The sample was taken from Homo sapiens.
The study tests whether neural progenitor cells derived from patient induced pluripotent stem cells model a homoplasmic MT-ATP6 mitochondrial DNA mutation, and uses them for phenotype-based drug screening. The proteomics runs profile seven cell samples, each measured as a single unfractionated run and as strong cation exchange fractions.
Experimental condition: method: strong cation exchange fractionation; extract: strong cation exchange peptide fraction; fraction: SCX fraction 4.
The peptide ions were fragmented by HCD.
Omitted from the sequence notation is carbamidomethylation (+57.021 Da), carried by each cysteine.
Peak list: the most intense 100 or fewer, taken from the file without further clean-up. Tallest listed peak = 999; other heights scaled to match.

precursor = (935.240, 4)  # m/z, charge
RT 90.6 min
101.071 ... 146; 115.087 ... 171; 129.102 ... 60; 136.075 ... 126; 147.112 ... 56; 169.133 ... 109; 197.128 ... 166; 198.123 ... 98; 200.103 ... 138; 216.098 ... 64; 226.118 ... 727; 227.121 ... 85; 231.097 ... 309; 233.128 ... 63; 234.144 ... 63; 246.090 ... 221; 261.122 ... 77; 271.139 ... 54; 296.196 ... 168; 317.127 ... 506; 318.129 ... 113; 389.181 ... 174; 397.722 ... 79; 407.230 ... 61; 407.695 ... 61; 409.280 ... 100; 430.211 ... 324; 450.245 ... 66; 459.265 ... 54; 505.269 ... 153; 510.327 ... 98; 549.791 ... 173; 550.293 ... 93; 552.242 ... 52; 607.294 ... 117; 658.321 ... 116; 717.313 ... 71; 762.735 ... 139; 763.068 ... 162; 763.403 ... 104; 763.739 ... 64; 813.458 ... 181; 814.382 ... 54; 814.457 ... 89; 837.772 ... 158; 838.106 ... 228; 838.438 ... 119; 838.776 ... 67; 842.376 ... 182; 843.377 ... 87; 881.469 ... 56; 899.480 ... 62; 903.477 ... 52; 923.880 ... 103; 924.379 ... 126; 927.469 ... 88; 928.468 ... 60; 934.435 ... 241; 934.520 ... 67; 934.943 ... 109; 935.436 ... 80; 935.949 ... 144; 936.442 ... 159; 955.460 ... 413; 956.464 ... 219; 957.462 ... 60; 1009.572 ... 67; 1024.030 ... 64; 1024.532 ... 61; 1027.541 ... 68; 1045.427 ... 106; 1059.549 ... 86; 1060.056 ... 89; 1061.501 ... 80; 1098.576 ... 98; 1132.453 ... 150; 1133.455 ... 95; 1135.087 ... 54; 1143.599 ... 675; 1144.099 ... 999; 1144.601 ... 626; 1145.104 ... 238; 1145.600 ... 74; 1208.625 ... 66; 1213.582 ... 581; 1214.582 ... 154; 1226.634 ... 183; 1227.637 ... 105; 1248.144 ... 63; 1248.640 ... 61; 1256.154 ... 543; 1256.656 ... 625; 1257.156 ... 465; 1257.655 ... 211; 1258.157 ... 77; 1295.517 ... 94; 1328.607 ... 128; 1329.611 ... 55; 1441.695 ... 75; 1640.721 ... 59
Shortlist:
- PVVLTSGTGSQAQPQPAANQALAAGTHSSPVPGSIGVAGR at M+1	90%
Mods: none
Formula: C159H262N50O54
Explained intensity: 49%
From protein: Pumilio homolog 1 (PUM1, Q14671)
Position in protein: 35-74
Taxon: Homo sapiens
Precursor neutral mass: 3736.931 Da (M+1 peak)
Residues whose order the peaks leave open: P1-V2, S6-S10, P14-Q15, P16-A17, N19-S29, P30-V31, P32-I35, G36-R40
Interpreted peaks: 101.071 = Q immonium, 169.133 = a2, 197.128 = b2, 200.103 = AAG internal, 216.098 = GTG internal, 296.196 = b3, 407.230 = y9^2+, 409.280 = b4, 459.265 = y5, 510.327 = b5, 762.735 = y25^3+, 763.068 = y25^3+ 13C, 763.403 = y25^3+ 13C2, 763.739 = y25^3+ 13C3, 813.458 = y9, 814.457 = y9 13C, 837.772 = y27^3+, 838.106 = y27^3+ 13C, 838.438 = y27^3+ 13C2, 838.776 = y27^3+ 13C3, 881.469 = b10-18, 899.480 = b10, 1009.572 = y11, 1024.030 = y22^2+, 1024.532 = y22^2+ 13C, 1027.541 = b11, 1059.549 = y23^2+, 1060.056 = y23^2+ 13C, 1098.576 = b12, 1135.087 = y25-17^2+, 1143.599 = y25^2+, 1144.099 = y25^2+ 13C, 1144.601 = y25^2+ 13C2, 1145.104 = y25^2+ 13C3, 1208.625 = b13-18, 1226.634 = b13, 1227.637 = b13 13C, 1256.154 = y27^2+, 1256.656 = y27^2+ 13C, 1257.156 = y27^2+ 13C2, 1257.655 = y27^2+ 13C3